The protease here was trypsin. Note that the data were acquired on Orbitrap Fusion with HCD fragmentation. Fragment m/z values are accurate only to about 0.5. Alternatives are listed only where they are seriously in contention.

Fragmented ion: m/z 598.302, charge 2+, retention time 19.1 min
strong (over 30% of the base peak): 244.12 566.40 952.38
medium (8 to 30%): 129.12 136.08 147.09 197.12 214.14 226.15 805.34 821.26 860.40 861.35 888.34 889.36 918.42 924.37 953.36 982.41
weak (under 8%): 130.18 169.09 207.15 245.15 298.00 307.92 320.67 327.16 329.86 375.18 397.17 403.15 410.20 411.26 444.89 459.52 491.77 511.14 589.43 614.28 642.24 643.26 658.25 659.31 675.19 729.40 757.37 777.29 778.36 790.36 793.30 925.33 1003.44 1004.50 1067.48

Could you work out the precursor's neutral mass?
It comes to 1194.589 Da, via (m/z − 1.00728) × 2.

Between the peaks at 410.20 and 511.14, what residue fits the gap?
A gap of 100.94 fits threonine (T), residue mass 101.05.

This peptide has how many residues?
Length: 10 residues.

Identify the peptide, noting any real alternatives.
GRPVTM[+15.9949]YMPK, confident

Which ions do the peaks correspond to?
y_1 at 147.09, y_2 at 244.12, y_3 at 375.18, y_8 at 982.41, y_8++ at 491.77, b_2 at 214.14, b_4 at 410.20, b_5 at 511.14, b_6 at 658.25, b_7 at 821.26, b_8 at 952.38, y_1-H2O at 129.12, y_2-H2O at 226.15, b_2-NH3 at 197.12, a_8 at 924.37, precursor-H2O++ at 589.43, Imm-Y at 136.08, b_6 isotope at 659.31, b_8 isotope at 953.36

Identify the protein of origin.
Echinoderm microtubule-associated protein-like 1 (Eml1, Q05BC3), residues 192 to 201.

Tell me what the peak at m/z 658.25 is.
The ion observed at m/z 658.25 is b_6. It represents the first 6 residues (GRPVTM), charge 1+.